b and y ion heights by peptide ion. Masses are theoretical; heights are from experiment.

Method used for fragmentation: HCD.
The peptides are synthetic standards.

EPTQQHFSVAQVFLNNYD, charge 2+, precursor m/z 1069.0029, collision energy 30
m=627.299 h=100 b11^2 / m=1352.659 h=84 b12 / m=297.108 h=62 y2
m=1125.532 h=62 b10 / m=1253.591 h=62 b11 / m=676.833 h=60 b12^2
m=1054.495 h=51 b9 / m=868.395 h=49 b7 / m=525.194 h=44 y4
m=1499.728 h=33 b13 / m=955.427 h=31 b8 / m=750.367 h=30 b13^2
m=411.151 h=26 y3 / m=563.270 h=24 b10^2 / m=721.326 h=24 b6
m=785.346 h=24 y6 / m=638.278 h=19 y5 / m=1002.484 h=14 b17^2
m=456.209 h=10 b4 / m=584.267 h=9 b5

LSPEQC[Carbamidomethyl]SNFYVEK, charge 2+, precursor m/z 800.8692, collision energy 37
m=276.155 h=100 y2 / m=538.287 h=82 y4 / m=147.113 h=77 y1
m=375.224 h=76 y3 / m=1046.461 h=70 y8 / m=886.430 h=59 y7
m=685.356 h=39 y5 / m=1174.520 h=35 y9 / m=1303.562 h=35 y10
m=201.123 h=30 b2 / m=700.811 h=24 y11^2 / m=799.398 h=24 y6
m=1400.615 h=8 y11 / m=427.219 h=3 b4 / m=1063.451 h=3 b9

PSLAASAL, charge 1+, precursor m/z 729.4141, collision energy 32
m=369.213 h=100 b4 / m=298.176 h=89 b3 / m=185.092 h=45 b2
m=440.250 h=44 b5 / m=527.282 h=25 b6 / m=598.320 h=15 b7
m=203.139 h=6 y2 / m=290.171 h=5 y3 / m=432.245 h=5 y5
m=361.208 h=4 y4 / m=545.329 h=3 y6

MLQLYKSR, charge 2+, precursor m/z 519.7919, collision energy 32
m=794.452 h=100 y6 / m=666.393 h=85 y5 / m=553.309 h=73 y4
m=389.220 h=66 b6^2 / m=454.272 h=40 y7^2 / m=373.190 h=35 b3
m=397.730 h=30 y6^2 / m=245.132 h=28 b2 / m=390.246 h=24 y3
m=777.433 h=19 b6 / m=907.536 h=17 y7 / m=262.151 h=16 y2
m=175.119 h=9 y1 / m=486.274 h=5 b4 / m=277.158 h=3 y4^2
m=333.700 h=3 y5^2

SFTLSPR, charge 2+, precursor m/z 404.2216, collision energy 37
m=573.336 h=100 y5 / m=175.119 h=65 y1 / m=359.204 h=48 y3
m=472.288 h=46 y4 / m=272.172 h=33 y2 / m=235.108 h=28 b2
m=336.155 h=9 b3

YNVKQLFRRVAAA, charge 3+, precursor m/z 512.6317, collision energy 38
m=629.891 h=100 y11^2 / m=686.912 h=95 y12^2 / m=580.357 h=81 y10^2
m=278.114 h=27 b2 / m=516.309 h=22 y9^2 / m=161.092 h=6 y2
m=452.280 h=5 y8^2 / m=487.299 h=4 y5 / m=377.182 h=2 b3
m=447.248 h=1 b7^2

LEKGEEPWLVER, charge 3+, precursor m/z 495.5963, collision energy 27
m=516.314 h=100 y4 / m=403.230 h=76 y3 / m=400.227 h=36 y6^2
m=686.336 h=31 b6 / m=702.393 h=28 y5 / m=392.198 h=20 b7^2
m=969.468 h=19 b8 / m=783.388 h=15 b7 / m=304.162 h=14 y2
m=799.446 h=13 y6 / m=485.237 h=10 b8^2 / m=175.119 h=9 y1
m=621.828 h=9 y10^2 / m=243.134 h=8 b2 / m=258.661 h=8 y4^2
m=557.293 h=5 b5 / m=343.671 h=4 b6^2 / m=541.779 h=4 b9^2
m=202.119 h=2 y3^2 / m=1082.552 h=2 b9 / m=428.250 h=1 b4

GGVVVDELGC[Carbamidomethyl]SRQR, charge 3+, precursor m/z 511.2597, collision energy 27
m=610.296 h=100 y10^2 / m=659.830 h=77 y11^2 / m=560.762 h=47 y9^2
m=214.119 h=21 b3 / m=503.248 h=13 y8^2 / m=313.187 h=9 b4
m=438.727 h=4 y7^2 / m=382.185 h=3 y6^2 / m=709.364 h=3 y12^2
m=412.255 h=2 b5

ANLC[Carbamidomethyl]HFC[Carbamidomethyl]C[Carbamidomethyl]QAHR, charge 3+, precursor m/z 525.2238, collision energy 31
m=638.250 h=100 y9^2 / m=694.792 h=100 y10^2 / m=558.235 h=90 y8^2
m=186.087 h=53 b2 / m=978.403 h=52 y7 / m=383.215 h=47 y3
m=751.814 h=45 y11^2 / m=175.119 h=43 y1 / m=831.335 h=40 y6
m=511.274 h=24 y4 / m=312.178 h=23 y2 / m=671.304 h=21 y5
m=489.705 h=20 y7^2 / m=1115.462 h=17 y8 / m=299.171 h=14 b3
m=416.171 h=10 y6^2 / m=336.156 h=9 y5^2 / m=700.276 h=6 b11^2
m=156.593 h=5 y2^2 / m=372.168 h=4 b6^2

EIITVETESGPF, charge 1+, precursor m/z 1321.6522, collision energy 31
m=263.139 h=100 y2 / m=457.266 h=59 b4 / m=243.134 h=56 b2
m=356.218 h=37 b3 / m=685.377 h=35 b6 / m=320.160 h=31 y3
m=556.334 h=25 b5 / m=637.283 h=20 y6 / m=407.193 h=19 y4

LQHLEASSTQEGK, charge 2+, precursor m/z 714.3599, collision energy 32
m=593.789 h=100 y11^2 / m=936.427 h=57 y9 / m=379.209 h=50 b3
m=1049.511 h=48 y10 / m=1186.570 h=32 y11 / m=807.384 h=26 y8
m=204.134 h=18 y2 / m=649.315 h=18 y6 / m=736.347 h=17 y7
m=492.293 h=12 b4 / m=242.150 h=11 b2 / m=333.177 h=9 y3
m=621.336 h=9 b5 / m=692.373 h=7 b6 / m=461.235 h=6 y4
m=562.283 h=6 y5 / m=147.113 h=4 y1 / m=657.818 h=4 y12^2
m=779.405 h=4 b7 / m=1224.585 h=4 b11 / m=1095.543 h=3 b10
m=1281.607 h=2 b12

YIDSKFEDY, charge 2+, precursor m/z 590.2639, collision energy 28
m=903.373 h=100 y7 / m=277.155 h=19 b2 / m=788.346 h=17 y6
m=1016.457 h=14 y8 / m=182.081 h=12 y1 / m=998.447 h=10 b8
m=297.108 h=8 y2 / m=701.314 h=6 y5 / m=392.182 h=4 b3
m=883.420 h=4 b7 / m=573.219 h=3 y4 / m=499.727 h=2 b8^2
m=754.377 h=2 b6

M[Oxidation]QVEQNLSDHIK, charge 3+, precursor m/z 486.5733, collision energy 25
m=599.315 h=100 y5 / m=746.314 h=33 b6 / m=591.809 h=26 y10^2
m=712.399 h=19 y6 / m=375.170 h=17 b3 / m=276.101 h=16 b2
m=504.212 h=16 b4 / m=632.271 h=16 b5 / m=542.275 h=15 y9^2
m=512.283 h=12 y4 / m=826.442 h=10 y7 / m=356.703 h=9 y6^2
m=147.113 h=6 y1 / m=300.161 h=6 y5^2 / m=397.256 h=6 y3
m=477.754 h=6 y8^2 / m=260.197 h=5 y2 / m=413.725 h=4 y7^2
m=599.761 h=4 b10^2 / m=655.839 h=4 y11^2 / m=199.132 h=1 y3^2
m=954.500 h=1 y8

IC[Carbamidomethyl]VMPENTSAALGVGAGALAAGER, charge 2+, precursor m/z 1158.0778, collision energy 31
m=373.190 h=100 b3 / m=274.122 h=67 b2 / m=1028.548 h=40 y12
m=872.458 h=38 y10 / m=1812.898 h=23 b19 / m=1811.925 h=21 y20
m=1141.632 h=18 y13 / m=1212.670 h=17 y14 / m=1370.739 h=14 y16
m=503.257 h=13 y5 / m=744.400 h=12 y8 / m=361.183 h=11 y3
m=432.220 h=11 y4 / m=1283.707 h=10 y15 / m=504.231 h=9 b4
m=906.466 h=9 y20^2 / m=971.527 h=9 y11 / m=175.119 h=7 y1
m=1471.786 h=7 y17 / m=616.341 h=6 y6 / m=815.437 h=5 y9
m=1585.829 h=5 y18 / m=687.378 h=3 y7 / m=971.986 h=3 y21^2
m=601.284 h=2 b5 / m=730.326 h=2 b6 / m=1714.872 h=2 y19
m=304.162 h=1 y2 / m=945.417 h=1 b8 / m=1174.523 h=1 b11